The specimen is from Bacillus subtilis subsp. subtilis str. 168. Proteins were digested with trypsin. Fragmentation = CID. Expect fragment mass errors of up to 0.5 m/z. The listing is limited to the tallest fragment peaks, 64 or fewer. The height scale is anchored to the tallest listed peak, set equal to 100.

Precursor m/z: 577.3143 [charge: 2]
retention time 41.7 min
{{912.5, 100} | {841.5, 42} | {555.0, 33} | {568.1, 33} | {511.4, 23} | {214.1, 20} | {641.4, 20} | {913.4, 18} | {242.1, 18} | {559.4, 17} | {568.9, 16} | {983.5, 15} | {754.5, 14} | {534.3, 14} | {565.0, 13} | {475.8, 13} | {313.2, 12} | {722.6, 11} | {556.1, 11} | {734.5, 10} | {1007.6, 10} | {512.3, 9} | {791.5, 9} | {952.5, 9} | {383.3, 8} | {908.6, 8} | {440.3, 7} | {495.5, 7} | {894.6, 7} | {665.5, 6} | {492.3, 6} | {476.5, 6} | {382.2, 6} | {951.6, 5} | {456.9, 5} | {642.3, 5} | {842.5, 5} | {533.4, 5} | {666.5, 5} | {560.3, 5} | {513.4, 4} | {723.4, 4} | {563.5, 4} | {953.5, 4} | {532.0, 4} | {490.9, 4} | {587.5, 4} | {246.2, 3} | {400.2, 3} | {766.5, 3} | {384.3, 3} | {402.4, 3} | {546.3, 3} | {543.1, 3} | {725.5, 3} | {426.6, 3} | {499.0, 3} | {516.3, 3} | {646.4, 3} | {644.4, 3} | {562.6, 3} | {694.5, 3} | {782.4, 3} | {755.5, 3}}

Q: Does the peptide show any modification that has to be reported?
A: Yes, this peptide has carbamidomethylation on the N-terminus.

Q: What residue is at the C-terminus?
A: K = lysine.

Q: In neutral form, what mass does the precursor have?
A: It is 1152.614 Da, since (m/z − 1.00728) × 2 gives that value.

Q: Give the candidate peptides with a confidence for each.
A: [+57.0215]-LAASLEEHVK (85%)

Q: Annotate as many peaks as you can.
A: y8 912.5 | y7 841.5 | precursor-H2O^2 568.1 | a2 214.1 | y5 641.4 | y8+i 913.4 | b2 242.1 | y9 983.5 | y6 754.5 | b3 313.2 | b9 1007.6 | y4 512.3 | y3 383.3 | b8 908.6 | y8-H2O 894.6 | y9^2 492.3 | b4-H2O 382.2 | y8^2 456.9 | b6 642.3 | y7+i 842.5 | b5 513.4 | y2 246.2 | b4 400.2 | y6+i 755.5

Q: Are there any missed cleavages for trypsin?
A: Missed sites: 0.

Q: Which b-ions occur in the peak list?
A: b2, b3, b4, b5, b6, b8 and b9.